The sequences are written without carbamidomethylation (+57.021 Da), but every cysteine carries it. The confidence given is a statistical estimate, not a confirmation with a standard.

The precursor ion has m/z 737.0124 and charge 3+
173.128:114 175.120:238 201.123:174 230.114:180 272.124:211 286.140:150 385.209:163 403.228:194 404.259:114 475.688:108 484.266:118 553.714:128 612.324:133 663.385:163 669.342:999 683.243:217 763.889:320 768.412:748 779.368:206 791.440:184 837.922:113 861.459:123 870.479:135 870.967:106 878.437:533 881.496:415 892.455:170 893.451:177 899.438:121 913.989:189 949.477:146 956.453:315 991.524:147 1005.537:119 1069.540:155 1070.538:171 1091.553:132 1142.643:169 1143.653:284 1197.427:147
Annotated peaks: 175.120 [y1 +R] | 484.266 [y4 +ATH] | 612.324 [y5 +Q] | 669.342 [y6 +G] | 768.412 [y7 +V] | 881.496 [y8 +L] | 763.889 [y14++] | 683.243 [b5] | 1197.427 [b10-H2O] | 286.140 [int PST]
Peptide: CPDYFPSTCSLLVGQATHR (0.90)
Mods: only the fixed ones
Calculated monoisotopic mass: 2208.0092 Da
Mass error: +2.8 ppm
Intensity explained: 40%
Bonds covered: 7 of 18
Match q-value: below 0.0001
Precursor neutral mass: 2208.015 Da

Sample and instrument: The origin of the sample is Nasonia vitripennis. The peptides result from digestion with trypsin. The experiment used Q Exactive HF as its mass spectrometer.